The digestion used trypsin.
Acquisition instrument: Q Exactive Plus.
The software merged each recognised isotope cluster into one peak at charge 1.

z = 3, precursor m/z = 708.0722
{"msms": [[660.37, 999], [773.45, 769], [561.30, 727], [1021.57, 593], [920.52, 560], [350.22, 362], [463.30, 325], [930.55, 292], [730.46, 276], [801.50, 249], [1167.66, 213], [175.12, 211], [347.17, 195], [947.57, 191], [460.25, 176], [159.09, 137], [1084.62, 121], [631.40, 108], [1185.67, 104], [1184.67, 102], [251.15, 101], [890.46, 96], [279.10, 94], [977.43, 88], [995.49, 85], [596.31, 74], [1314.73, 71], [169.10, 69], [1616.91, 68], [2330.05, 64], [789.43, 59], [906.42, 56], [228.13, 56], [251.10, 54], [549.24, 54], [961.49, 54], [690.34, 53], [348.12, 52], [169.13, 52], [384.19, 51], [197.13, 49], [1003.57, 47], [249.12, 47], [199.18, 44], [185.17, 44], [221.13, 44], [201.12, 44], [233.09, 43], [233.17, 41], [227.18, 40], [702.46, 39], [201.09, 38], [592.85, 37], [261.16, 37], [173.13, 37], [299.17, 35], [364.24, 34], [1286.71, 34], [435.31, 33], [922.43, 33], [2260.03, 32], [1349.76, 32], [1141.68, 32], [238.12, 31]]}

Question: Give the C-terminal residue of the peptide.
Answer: R = arginine.

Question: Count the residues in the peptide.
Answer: The peptide has 19 residues.

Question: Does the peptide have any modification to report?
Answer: Yes, report carbamylation on K10.

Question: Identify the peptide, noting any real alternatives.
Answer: {"VLHLPAVAEK[Carbamyl]TFLVTIGDR": "90%"}

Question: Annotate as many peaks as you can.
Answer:
| m/z | ion |
|---|---|
| 660.37 | y6 |
| 773.45 | y7 |
| 561.30 | y5 |
| 1021.57 | y9 |
| 920.52 | y8 |
| 350.22 | b3 |
| 463.30 | b4 |
| 930.55 | b9 |
| 730.46 | b7 |
| 801.50 | b8 |
| 175.12 | y1 |
| 347.17 | y3 |
| 460.25 | y4 |
| 1084.62 | b10-NH3 |
| 631.40 | b6 |
| 1185.67 | b11-NH3 |
| 251.15 | int. LH |
| 169.10 | int. PA |
| 249.12 | int. TF |
| 185.17 | a2 |
| 221.13 | int. TF-CO |
| 201.12 | int. VT |
| 233.17 | int. FL-CO |
| 201.09 | int. AE |
| 592.85 | b11-H2O 2+ |
| 261.16 | int. FL |
| 173.13 | int. VT-CO |
| 364.24 | int. LHL |
| 435.31 | a4 |
| 1349.76 | b12 |